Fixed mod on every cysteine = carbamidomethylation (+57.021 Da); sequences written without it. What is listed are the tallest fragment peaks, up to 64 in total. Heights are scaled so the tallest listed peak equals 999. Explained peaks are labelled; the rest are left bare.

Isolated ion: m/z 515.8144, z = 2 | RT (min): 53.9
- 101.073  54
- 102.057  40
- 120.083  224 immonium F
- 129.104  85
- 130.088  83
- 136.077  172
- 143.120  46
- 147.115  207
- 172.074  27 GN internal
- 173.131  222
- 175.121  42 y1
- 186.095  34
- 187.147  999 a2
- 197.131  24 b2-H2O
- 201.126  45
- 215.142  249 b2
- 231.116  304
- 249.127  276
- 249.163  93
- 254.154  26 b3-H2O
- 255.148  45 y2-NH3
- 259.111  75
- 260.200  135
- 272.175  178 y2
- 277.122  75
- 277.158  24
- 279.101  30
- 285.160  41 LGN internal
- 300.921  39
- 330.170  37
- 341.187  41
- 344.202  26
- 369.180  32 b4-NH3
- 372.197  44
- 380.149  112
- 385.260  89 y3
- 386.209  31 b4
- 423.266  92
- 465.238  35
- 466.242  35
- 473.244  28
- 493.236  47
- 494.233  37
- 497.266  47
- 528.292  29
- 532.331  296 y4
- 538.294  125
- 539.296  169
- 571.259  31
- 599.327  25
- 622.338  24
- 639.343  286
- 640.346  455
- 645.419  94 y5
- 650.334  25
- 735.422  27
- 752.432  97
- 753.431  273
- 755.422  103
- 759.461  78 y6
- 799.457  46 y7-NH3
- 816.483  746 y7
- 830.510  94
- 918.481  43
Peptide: TLGNLFIPR
Posterior probability: 99%
Close rivals: none
Mods: none | Error: +16.6 ppm | Precursor neutral mass: 1029.614 Da

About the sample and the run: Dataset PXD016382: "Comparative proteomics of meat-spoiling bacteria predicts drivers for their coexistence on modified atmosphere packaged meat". Experimental condition: material: bacterial cells; medium: meat simulation medium; time: exponential growth phase. Digestion of the proteins employed trypsin. Spectra from Q Exactive HF-X, fragmentation method HCD.